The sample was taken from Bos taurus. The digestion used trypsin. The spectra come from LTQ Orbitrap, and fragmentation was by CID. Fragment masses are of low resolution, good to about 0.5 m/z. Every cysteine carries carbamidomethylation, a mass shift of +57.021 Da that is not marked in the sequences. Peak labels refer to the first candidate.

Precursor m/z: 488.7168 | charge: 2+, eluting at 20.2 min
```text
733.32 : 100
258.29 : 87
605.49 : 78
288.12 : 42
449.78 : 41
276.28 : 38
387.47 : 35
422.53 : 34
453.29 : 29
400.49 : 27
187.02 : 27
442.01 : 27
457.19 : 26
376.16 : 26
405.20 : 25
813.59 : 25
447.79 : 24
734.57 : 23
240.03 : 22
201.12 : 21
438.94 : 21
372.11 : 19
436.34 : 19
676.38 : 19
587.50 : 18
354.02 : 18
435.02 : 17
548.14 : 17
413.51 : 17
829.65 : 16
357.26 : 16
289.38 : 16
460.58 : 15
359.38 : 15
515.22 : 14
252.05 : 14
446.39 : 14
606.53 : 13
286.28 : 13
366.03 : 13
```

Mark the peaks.
276.28 (y2 +EK), 405.20 (y3 +E), 605.49 (y5 +EA), 676.38 (y6 +A), 733.32 (y7 +G), 372.11 (b5), 354.02 (b5-H2O), 606.53 (y5 13C)

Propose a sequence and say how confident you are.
{"GGEGAEAEEK": 0.99}

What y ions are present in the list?
y2, y3, y5, y6 and y7.

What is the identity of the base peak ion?
Peak m/z 733.32 -> y7: the last 7 residues (GAEAEEK), charge 1+.